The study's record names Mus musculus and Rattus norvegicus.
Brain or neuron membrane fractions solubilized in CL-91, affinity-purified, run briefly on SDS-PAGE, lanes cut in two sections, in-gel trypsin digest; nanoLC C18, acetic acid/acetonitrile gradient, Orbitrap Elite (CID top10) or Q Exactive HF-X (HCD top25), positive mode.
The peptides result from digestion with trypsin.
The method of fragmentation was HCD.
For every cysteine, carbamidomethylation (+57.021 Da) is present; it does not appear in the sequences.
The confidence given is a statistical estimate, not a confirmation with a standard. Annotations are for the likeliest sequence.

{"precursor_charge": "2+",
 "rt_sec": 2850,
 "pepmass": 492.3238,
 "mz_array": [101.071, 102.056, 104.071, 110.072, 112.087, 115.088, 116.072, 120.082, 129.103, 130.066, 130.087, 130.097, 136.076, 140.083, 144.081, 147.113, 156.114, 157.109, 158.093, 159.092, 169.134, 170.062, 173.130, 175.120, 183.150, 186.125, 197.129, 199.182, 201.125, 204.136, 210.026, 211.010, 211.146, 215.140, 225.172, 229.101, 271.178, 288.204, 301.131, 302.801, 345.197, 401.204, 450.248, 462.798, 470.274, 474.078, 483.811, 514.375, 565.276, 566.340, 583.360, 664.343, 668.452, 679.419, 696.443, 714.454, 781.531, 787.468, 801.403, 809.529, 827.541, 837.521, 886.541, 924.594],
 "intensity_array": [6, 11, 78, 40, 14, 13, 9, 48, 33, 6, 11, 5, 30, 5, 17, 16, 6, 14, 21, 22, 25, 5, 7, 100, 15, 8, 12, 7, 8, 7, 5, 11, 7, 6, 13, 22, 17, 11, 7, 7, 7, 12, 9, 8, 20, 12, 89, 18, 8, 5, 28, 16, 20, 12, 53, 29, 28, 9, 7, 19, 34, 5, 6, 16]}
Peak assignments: 175.120 [y1 +R], 288.204 [y2 +L], 514.375 [y4 +LL], 714.454 [y6 +AE], 827.541 [y7 +L], 470.274 [b4], 583.360 [b5 +L], 696.443 [b6 +L], 809.529 [b7 +L], 157.109 [y1-H2O], 158.093 [y1-NH3], 271.178 [y2-NH3], 566.340 [b5-NH3], 679.419 [b6-NH3], 668.452 [a6], 781.531 [a7], 483.811 [precursor-NH3^2], 102.056 [imm(E)], 112.087 [imm(R-NH3)]
Candidate: RLAELLLR
Estimated confidence: near certain, 99%
Next best: none found
Mods: none; Formula: C44H82N14O11; Calculated mass: 982.6287 Da; Mass error: +4.4 ppm; Bonds covered: 6 of 7; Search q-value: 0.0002; Observed mass: 982.633 Da; Residues the ladder does not order: A3-E4